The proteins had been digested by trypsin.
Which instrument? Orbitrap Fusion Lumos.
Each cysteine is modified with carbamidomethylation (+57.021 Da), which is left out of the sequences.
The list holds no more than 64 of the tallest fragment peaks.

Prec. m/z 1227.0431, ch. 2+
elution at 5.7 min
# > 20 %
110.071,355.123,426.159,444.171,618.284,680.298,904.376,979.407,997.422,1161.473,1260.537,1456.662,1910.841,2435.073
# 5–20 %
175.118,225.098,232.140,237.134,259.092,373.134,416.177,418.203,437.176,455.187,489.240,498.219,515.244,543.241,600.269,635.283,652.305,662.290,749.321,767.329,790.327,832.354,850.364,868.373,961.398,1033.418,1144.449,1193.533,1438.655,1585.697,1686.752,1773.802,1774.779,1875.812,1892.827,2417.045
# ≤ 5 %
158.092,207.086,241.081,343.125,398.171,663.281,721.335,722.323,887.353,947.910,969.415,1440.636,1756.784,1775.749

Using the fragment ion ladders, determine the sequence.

Charge 2+ and m/z 1227.0431 put the neutral mass of the precursor at 2452.072 Da.

y series from the C-terminal end, starting value H2O + H+ (19.018):
y1 175.118: +156.100 = R
y2 232.140: +57.022 = G
y ion 418.203: +186.063 = possibly W, or A + D, or E + G (order not shown)
y ion 489.240: +71.037 = A
y ion 618.284: +129.044 = E
y ion 790.327: +172.043 = possibly D + G (order not shown)
y ion 904.376: +114.049 = N
y ion 1033.418: +129.042 = E
y ion 1161.473: +128.055 = Q
y ion 1260.537: +99.064 = V
y ion 1456.662: +196.125 = possibly P + V (order not shown)
y ion 1585.697: +129.035 = E
y ion 1686.752: +101.055 = T
y ion 1910.841: +224.089 = possibly H + S (order not shown)
Last y ion to MH+: 542.24 = unidentified residues

b ladder, read from the N-terminal end, beginning with a proton (1.007):
b2 259.092: +258.085 = perhaps E + E
b3 373.134: +114.042 = N
b4 444.171: +71.037 = A
b5 543.241: +99.070 = V
b6 680.298: +137.057 = H
b7 767.329: +87.031 = S
b8 868.373: +101.044 = T
b9 997.422: +129.049 = E
b11 1193.533: +196.111 = possibly P + V (order not shown)

Partial sequence: <gap 258.085>NAVHSTE<gap 196.111>VQEN<gap 172.043>EA<gap 186.063>GR.

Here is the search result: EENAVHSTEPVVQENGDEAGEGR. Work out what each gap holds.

The gap of 258.085 is EE, calculated 258.085.
The gap of 196.111 is PV, calculated 196.121.
The gap of 172.043 is GD, calculated 172.048.
The gap of 186.063 is GE, calculated 186.064.
The whole peptide comes to 2452.074 Da, against 2452.072 measured.

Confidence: 0.99
Fragment annotation: y1 175.12; y2 232.14; y4 418.20; y5 489.24; y6 618.28; y8 790.33; y9 904.38; y10 1033.42; y11 1161.47; y12 1260.54; y14 1456.66; y15 1585.70; y16 1686.75; y18 1910.84; b2 259.09; b3 373.13; b4 444.17; b5 543.24; b6 680.30; b7 767.33; b8 868.37; b9 997.42; b11 1193.53; y1-NH3 158.09; y6-H2O 600.27; y9-NH3 887.35; y11-NH3 1144.45; y14-H2O 1438.66; y18-H2O 1892.83; b2-H2O 241.08; b3-H2O 355.12; b4-H2O 426.16; b6-H2O 662.29; b7-H2O 749.32; b8-H2O 850.36; b9-H2O 979.41; a4 416.18; a5 515.24; a6 652.31; internal HS-H2O 207.09; internal HS 225.10; internal VH 237.13; internal HSTE 455.19; immonium H 110.07